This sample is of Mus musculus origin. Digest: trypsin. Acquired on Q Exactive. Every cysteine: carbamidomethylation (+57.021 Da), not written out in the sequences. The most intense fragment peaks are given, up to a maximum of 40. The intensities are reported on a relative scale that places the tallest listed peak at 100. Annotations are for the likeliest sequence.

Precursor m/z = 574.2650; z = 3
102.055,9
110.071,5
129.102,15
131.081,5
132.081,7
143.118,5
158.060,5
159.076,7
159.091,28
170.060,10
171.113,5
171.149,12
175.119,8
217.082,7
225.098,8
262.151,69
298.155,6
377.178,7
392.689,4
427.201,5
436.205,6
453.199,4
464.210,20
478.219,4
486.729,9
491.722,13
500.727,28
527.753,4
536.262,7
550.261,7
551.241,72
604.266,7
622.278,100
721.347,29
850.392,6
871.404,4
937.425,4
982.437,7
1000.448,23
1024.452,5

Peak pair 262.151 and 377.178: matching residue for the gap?
The peaks are 115.027 apart, matching aspartate (D) with residue mass 115.027.

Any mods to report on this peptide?
No reportable modification.

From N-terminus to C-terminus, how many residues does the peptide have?
16 residues long.

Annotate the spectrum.
175.119: y1
262.151: y2
377.178: y3
464.210: y4
551.241: y5
622.278: y6
721.347: y7
850.392: y8
937.425: y9
1024.452: y10
392.689: b7++
871.404: b8
436.205: b8++
1000.448: b9
500.727: b9++
550.261: b10++
604.266: y6-H2O
298.155: b2-NH3
427.201: b8-H2O++
982.437: b9-H2O
491.722: b9-H2O++
131.081: internal SA-CO
143.118: internal VA-CO
159.076: internal SA
171.113: internal VA
217.082: internal SE
225.098: internal SH
102.055: immonium E
110.071: immonium H
159.091: immonium W

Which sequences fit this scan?
* WKSHSASSEVASSDSR: near certain

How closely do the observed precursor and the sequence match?
The mass error is -4.7 ppm, as the calculated m/z is 574.2677.

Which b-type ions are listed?
b7, b8, b9 and b10.

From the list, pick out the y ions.
y1, y2, y3, y4, y5, y6, y7, y8, y9 and y10.